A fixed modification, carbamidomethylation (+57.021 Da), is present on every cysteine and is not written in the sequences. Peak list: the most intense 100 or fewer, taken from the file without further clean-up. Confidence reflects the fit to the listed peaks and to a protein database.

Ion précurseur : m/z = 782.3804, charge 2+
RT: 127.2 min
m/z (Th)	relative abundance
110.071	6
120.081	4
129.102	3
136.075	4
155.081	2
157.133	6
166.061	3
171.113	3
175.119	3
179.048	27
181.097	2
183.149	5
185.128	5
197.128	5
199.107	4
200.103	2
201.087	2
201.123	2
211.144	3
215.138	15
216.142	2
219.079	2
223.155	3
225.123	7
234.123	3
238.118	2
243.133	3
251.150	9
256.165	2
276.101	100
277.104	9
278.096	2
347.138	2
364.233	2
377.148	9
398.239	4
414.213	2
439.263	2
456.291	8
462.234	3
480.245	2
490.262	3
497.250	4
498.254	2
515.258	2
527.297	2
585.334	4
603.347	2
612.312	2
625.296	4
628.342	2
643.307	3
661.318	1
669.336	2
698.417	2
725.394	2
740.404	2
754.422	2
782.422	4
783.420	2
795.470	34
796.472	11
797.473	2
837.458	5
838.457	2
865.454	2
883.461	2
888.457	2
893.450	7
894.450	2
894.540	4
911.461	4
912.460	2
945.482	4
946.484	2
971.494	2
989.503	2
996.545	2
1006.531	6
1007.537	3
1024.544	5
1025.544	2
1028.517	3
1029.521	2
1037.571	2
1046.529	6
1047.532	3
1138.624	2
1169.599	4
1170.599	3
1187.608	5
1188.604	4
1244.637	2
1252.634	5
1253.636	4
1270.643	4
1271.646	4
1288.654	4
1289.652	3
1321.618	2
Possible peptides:
1. ELGPTYIHLYTPC: very strong, 99%
Mods: only the fixed ones; Chemical formula: C72H106N16O21S; Theoretical neutral mass: 1562.7439 Da; Precursor error: +1.5 ppm; Share of listed intensity explained: 59%; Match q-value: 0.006
Marked peaks: imm. H 110.071 | imm. Y 136.075 | GP internal 155.081 | LG internal 171.113 | y1 179.048 | PT-H2O internal 181.097 | PT internal 199.107 | a2 215.138 | a2 13C 216.142 | IH-CO internal 223.155 | b2-H2O 225.123 | b2 243.133 | IH internal 251.150 | y2 276.101 | y2 13C 277.104 | IHL internal 364.233 | y3 377.148 | YIH internal 414.213 | b5-H2O 480.245 | TYIH internal 515.258 | YIHL internal 527.297 | PTYIH internal 612.312 | b6-H2O 643.307 | b6 661.318 | PTYIHL internal 725.394 | a8 883.461 | b8-H2O 893.450 | b8-H2O 13C 894.450 | b8 911.461 | b8 13C 912.460 | a9 996.545 | b9-H2O 1006.531 | b9-H2O 13C 1007.537 | b9 1024.544 | b9 13C 1025.544 | b10-H2O 1169.599 | b10-H2O 13C 1170.599 | b10 1187.608 | b10 13C 1188.604 | b11-H2O 1270.643 | b11-H2O 13C 1271.646 | b11 1288.654 | b11 13C 1289.652 | y11 1321.618

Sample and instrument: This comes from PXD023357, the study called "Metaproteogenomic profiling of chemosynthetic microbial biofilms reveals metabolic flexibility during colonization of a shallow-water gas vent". Sample conditions: organism: microbial mat metagenome (Epsilon- and Gammaproteobacteria); material: filamentous microbial biofilm; setting: shallow-water marine gas vent, about 3 m depth; extract: total protein, Laemmli buffer and urea, in-gel trypsin digest; method: label-free nanoLC-MS/MS, C18, Q Exactive HF, data-dependent acquisition. The digest was prepared with trypsin.